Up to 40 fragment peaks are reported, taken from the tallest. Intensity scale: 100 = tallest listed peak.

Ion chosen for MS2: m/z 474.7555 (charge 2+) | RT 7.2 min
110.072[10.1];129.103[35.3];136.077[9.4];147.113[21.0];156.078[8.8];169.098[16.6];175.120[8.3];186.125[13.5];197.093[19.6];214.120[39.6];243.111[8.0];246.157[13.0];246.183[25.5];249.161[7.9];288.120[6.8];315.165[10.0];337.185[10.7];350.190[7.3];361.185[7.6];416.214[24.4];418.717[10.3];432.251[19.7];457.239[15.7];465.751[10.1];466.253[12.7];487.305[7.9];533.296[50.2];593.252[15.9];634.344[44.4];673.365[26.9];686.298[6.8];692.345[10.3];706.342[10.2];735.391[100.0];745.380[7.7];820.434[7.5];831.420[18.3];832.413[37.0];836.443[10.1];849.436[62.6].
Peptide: VNTTTGEVK
Certainty: 99%
Modifications: none
Monoisotopic mass: 947.4924 Da
Precursor error: +4.3 ppm
Matched intensity: 69%
Bonds covered: 7 of 8
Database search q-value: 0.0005
From protein: Aldehyde:ferredoxin oxidoreductase (SAMN02745219_01163, A0A1M6EA57)
Position in protein: 8-16
Fragment annotation:
735.39	y7
849.44	y8
533.30	y5
634.34	y6
214.12	b2
832.41	y8-NH3
129.10	y1-H2O
246.18	y2
416.21	b4
147.11	y1
432.25	y4
197.09	b2-NH3
831.42	y8-H2O
186.13	a2
465.75	precursor-H2O^2
315.17	b3
686.30	b7-NH3
288.12	int(TGE)

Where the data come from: Sample species: Desulfofundulus sp. TPOSR. Sample details: strain: TPOSR (DSM 110707); genome: GCF_011393055.1; material: cells; time: mid-exponential phase. Protease for the digest: trypsin. Instrument: Orbitrap Exploris 480; fragmentation: HCD.